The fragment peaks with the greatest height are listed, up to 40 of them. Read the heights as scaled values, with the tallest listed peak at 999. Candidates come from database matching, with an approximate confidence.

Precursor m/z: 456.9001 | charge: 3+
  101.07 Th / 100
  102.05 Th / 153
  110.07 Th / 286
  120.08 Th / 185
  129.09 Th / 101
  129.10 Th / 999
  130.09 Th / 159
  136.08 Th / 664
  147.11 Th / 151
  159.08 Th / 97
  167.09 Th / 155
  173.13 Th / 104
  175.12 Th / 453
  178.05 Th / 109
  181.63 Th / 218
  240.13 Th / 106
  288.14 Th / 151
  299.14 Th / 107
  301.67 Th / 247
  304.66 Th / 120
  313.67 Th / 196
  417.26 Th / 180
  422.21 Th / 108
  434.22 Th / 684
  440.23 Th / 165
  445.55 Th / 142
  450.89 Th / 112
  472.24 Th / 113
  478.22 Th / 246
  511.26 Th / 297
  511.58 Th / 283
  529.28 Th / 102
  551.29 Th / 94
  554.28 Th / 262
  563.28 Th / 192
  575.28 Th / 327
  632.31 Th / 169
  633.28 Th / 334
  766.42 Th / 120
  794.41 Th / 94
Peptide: EATRAPPAPSTDR
Estimated probability: 90%
Monoisotopic mass: 1367.6793 Da
Mass error: -0.6 ppm
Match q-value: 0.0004
Protein's organism: Mus musculus
Order not shown by the fragments: E1-A5, P7-A8, S10-D12
Peak assignments:
a1: 102.05
y1: 175.12
y5++: 288.14
b6-H2O++: 304.66
b6++: 313.67
b4-H2O: 440.23
prec-H2O+++: 450.89
y4: 478.22
b5-H2O: 511.26
b5: 529.28
y5: 575.28
a8: 766.42
b8: 794.41

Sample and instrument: The sample was obtained from Mus musculus. Sample conditions: material: keratinocytes; genotype: Cre-inducible TurboID-MAP3K1 transgenic. Enzyme: trypsin. These are HCD spectra acquired on Orbitrap Eclipse.